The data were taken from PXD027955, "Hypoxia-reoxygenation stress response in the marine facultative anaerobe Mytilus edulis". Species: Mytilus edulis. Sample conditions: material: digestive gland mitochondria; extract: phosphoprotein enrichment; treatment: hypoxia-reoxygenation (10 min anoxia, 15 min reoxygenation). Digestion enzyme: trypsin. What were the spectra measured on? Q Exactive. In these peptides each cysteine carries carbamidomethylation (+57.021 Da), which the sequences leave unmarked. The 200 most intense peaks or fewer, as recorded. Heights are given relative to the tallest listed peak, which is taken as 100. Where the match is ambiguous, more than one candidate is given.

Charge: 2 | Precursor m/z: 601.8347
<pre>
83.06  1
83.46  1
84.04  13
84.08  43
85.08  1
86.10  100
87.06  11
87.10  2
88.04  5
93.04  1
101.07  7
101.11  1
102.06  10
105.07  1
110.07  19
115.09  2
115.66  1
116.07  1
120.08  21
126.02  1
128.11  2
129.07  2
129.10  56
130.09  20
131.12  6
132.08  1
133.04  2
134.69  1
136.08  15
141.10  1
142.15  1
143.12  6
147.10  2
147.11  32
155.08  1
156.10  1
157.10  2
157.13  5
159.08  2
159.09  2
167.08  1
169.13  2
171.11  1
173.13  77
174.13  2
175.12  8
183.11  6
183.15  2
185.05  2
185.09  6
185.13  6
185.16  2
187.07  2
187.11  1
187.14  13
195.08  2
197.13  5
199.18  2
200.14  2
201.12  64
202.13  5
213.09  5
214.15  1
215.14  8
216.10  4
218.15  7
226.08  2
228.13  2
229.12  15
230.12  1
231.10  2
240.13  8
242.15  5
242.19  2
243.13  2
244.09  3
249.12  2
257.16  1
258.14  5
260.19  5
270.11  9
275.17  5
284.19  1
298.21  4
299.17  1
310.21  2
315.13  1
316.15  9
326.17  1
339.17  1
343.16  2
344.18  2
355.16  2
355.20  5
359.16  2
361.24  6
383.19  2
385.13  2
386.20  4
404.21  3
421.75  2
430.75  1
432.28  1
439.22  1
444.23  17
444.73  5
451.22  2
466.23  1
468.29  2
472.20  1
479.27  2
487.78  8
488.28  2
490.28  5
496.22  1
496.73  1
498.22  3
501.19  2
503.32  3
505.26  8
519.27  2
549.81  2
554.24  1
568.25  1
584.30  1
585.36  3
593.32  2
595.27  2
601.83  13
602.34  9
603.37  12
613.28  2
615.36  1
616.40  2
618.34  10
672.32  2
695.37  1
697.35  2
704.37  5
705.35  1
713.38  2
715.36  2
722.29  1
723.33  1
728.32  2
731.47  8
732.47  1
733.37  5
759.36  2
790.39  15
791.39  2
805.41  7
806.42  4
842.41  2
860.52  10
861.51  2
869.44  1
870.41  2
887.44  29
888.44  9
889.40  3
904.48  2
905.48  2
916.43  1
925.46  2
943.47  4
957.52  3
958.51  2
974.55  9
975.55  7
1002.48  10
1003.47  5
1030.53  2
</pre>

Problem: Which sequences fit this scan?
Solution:
1. DLNEKLETLK, 99%

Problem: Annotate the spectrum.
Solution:
84.04 → E-H2O immonium
84.08 → K-NH3 immonium
85.08 → K-NH3 immonium isotope
86.10 → L/I immonium
87.06 → N immonium
87.10 → L/I immonium isotope
88.04 → a1
101.11 → K immonium
102.06 → E immonium
129.10 → y1-H2O
130.09 → y1-NH3
147.11 → y1
201.12 → a2
202.13 → a2 isotope
229.12 → b2
242.19 → y2-H2O
260.19 → y2
326.17 → int. LET-H2O
343.16 → b3
344.18 → int. LET
361.24 → y3
421.75 → y7-H2O^2+
430.75 → y7^2+
472.20 → b4
479.27 → y8-NH3^2+
487.78 → y8^2+
488.28 → y8^2+ isotope
490.28 → y4
585.36 → y5-H2O
593.32 → precursor-NH3^2+
601.83 → precursor^2+
602.34 → precursor^2+ isotope
695.37 → b6-H2O
713.38 → b6
731.47 → y6
732.47 → y6 isotope
842.41 → b7
860.52 → y7
861.51 → y7 isotope
925.46 → b8-H2O
943.47 → b8
957.52 → y8-NH3
974.55 → y8
975.55 → y8 isotope

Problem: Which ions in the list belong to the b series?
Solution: b2, b3, b4, b6, b7 and b8.

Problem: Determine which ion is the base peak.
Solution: mz=86.10; ion=L/I immonium; description=the immonium ion of leucine or isoleucine